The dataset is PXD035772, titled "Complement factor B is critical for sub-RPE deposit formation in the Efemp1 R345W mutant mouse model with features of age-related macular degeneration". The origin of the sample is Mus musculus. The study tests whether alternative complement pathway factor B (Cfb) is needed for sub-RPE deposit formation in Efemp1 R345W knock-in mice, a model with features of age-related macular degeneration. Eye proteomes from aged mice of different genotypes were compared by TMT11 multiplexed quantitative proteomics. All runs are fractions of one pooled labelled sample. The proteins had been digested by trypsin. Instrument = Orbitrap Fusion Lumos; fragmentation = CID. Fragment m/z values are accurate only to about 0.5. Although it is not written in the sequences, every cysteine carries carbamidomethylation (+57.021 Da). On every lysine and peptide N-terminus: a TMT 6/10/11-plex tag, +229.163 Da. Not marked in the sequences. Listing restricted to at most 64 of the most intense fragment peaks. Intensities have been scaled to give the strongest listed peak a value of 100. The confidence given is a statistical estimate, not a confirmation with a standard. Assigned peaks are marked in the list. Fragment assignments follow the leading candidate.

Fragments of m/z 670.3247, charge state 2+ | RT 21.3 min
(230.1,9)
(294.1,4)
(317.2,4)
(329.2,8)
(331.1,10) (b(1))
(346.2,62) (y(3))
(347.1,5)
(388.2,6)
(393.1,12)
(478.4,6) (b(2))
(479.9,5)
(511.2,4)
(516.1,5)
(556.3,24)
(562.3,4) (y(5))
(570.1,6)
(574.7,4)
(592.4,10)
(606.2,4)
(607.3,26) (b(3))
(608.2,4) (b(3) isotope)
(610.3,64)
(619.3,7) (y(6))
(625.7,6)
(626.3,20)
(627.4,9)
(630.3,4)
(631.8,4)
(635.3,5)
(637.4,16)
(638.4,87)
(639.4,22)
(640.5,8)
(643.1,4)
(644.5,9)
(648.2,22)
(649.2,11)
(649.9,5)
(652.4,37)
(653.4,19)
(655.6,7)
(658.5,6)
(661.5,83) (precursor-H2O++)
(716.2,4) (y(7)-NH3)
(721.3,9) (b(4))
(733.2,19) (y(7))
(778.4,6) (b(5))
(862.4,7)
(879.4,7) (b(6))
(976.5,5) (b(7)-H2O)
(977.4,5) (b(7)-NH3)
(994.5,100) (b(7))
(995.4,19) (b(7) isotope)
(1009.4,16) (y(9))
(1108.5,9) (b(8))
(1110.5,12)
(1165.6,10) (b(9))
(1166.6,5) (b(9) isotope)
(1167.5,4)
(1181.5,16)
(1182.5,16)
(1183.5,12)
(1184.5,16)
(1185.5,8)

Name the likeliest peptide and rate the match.
TFENGTDNGR, probability 0.99

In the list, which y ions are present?
y3, y5, y6, y7 and y9.

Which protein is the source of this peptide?
Uncharacterized protein C6orf132 homolog (Q91Z58), residues 594 to 603.